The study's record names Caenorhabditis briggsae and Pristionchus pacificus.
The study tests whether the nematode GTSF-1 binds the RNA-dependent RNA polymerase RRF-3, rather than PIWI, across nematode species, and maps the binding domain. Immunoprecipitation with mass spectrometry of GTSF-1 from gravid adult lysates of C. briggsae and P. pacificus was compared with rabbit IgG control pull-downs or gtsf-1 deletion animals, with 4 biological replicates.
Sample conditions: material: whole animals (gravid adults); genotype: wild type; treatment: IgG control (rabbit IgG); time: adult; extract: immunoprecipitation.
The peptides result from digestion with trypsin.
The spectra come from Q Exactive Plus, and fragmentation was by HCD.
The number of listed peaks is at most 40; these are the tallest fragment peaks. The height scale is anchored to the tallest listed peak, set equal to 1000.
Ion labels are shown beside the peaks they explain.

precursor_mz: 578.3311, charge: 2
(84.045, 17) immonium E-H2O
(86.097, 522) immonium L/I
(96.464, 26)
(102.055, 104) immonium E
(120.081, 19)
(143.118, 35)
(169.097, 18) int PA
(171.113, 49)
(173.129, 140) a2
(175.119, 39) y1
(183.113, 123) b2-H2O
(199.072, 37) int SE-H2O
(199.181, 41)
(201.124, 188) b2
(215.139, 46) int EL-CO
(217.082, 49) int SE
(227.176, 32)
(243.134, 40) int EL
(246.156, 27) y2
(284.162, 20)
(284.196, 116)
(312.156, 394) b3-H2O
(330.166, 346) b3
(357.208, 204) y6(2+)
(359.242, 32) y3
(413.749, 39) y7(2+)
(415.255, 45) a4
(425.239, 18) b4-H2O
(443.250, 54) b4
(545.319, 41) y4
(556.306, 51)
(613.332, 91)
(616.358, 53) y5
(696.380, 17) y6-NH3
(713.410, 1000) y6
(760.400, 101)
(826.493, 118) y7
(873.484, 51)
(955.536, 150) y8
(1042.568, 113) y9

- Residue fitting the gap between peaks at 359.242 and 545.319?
  The step is 186.077; tryptophan (W) has residue mass 186.079 and matches it.

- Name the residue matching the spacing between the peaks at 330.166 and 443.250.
  The gap equals 113.084 and corresponds to leucine or isoleucine (L/I), which has a residue mass of 113.084.

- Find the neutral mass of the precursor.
  1154.648 Da, from (m/z − 1.00728) × 2.

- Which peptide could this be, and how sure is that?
  1) LSELPAWLAR | secure
Probably mixed in: GILLFGPPGTGK/2 at m/z 578.84, with b2 at 171.113; b3 at 284.196; y6 at 556.306; y7 at 613.332; y8 at 760.400; y9 at 873.484